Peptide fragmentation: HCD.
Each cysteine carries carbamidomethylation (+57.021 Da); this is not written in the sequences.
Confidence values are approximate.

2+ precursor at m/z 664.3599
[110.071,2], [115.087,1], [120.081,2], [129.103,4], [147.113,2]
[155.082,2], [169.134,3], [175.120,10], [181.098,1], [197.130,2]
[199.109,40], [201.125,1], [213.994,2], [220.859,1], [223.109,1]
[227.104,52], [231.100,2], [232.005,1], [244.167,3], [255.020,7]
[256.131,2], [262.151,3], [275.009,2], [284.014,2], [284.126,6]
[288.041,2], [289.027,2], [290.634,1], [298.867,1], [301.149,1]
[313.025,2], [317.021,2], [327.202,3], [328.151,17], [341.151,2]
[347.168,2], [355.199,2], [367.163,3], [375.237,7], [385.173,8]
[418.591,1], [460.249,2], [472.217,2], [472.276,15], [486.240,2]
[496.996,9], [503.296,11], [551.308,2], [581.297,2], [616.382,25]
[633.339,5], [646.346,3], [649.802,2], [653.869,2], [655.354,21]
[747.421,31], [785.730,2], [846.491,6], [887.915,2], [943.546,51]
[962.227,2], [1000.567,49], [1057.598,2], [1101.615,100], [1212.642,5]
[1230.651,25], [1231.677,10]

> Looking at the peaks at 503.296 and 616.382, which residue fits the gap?
Subtraction gives 113.086, which matches the residue mass of leucine or isoleucine (L/I) (113.084).

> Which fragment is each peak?
175.12 y(1) | 262.15 y(2) | 375.24 y(3) | 503.30 y(4) | 616.38 y(5) | 747.42 y(6) | 846.49 y(7) | 943.55 y(8) | 472.28 y(8)++ | 1000.57 y(9) | 1101.62 y(10) | 551.31 y(10)++ | 1230.65 y(11) | 227.10 b(2) | 328.15 b(3) | 385.17 b(4) | 581.30 b(6) | 1212.64 y(11)-H2O | 367.16 b(4)-H2O | 199.11 a(2) | 655.35 prec-H2O++ | 155.08 internal GP | 169.13 internal PV-CO | 197.13 internal PV | 201.13 internal IS | 231.10 internal ET | 256.13 internal TGP | 355.20 internal TGPV

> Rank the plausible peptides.
PETGPVMLQISR (99%)

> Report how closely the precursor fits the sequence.
We calculate m/z 664.3556, so the error is +6.5 ppm.